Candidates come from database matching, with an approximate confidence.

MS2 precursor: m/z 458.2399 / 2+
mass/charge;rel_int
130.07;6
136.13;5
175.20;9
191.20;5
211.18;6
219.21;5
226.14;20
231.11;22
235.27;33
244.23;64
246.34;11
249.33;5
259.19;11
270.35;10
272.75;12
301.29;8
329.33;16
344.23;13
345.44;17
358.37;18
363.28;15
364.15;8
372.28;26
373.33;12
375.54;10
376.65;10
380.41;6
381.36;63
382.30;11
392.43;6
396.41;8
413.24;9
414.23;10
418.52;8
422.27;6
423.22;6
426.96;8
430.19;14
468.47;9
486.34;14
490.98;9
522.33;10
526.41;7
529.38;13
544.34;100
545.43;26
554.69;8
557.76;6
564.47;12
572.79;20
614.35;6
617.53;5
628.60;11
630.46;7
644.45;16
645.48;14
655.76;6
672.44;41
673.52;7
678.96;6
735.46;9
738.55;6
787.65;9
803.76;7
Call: ENKNWPK - 0.55; GDVDVSVPK - 0.20
Precursor neutral mass: 914.465 Da
Peak identities (first sequence): {"244.23": "y2", "430.19": "y3", "544.34": "y4", "272.75": "y4^2+", "672.44": "y5", "372.28": "b3", "486.34": "b4", "130.07": "y1-17", "413.24": "y3-17", "526.41": "y4-18", "226.14": "b2-18", "344.23": "a3", "545.43": "y4 13C", "673.52": "y5 13C"}

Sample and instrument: The analysed material came from Sus scrofa domesticus. Sample conditions: strain: Pietrain; material: epididymal spermatozoa; health: mature fertile; fraction: gel band 16; extract: SDS extraction, SDS-PAGE in-gel tryptic digest. Peptides were produced with trypsin as the protease. The spectra come from LTQ Orbitrap Velos, and fragmentation was by CID. Fragment tolerance: 0.5 m/z.